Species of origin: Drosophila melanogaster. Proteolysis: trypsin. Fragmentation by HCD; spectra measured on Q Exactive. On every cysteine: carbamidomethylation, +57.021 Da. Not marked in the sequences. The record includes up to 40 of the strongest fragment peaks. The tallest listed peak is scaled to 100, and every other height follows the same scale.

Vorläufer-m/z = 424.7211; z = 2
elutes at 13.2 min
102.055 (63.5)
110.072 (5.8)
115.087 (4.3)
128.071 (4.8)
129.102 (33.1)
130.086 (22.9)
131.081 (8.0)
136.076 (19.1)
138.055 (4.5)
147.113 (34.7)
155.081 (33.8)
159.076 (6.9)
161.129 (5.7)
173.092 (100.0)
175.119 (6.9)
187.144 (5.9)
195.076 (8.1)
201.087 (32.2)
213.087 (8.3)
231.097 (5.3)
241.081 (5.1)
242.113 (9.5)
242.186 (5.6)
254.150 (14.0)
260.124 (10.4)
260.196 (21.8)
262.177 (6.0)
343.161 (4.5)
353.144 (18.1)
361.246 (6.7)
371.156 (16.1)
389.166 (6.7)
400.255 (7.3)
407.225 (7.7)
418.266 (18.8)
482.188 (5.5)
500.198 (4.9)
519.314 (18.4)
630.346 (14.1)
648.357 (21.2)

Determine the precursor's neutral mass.
Evaluating 2 × (m/z − 1.00728) gives 847.428 Da.

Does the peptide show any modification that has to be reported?
No, none.

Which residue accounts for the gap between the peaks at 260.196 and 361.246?
The two peaks differ by 101.050; this matches threonine (T), residue mass 101.048.

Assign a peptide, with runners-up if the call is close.
AEETGTLK
P(correct): 99%

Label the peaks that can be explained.
imm(E) at 102.06, y1-H2O at 129.10, y1-NH3 at 130.09, int(TG-CO) at 131.08, y1 at 147.11, int(TG) at 159.08, a2 at 173.09, b2 at 201.09, int(ET-H2O) at 213.09, int(ET) at 231.10, int(TGT-H2O) at 242.11, y2-H2O at 242.19, int(TGT) at 260.12, y2 at 260.20, y3 at 361.25, int(ETGT) at 389.17, y4-H2O at 400.26, y4 at 418.27, y5 at 519.31, y6-H2O at 630.35, y6 at 648.36

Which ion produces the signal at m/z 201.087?
mz=201.087; ion=b2; description=the first 2 residues (AE), charge 1+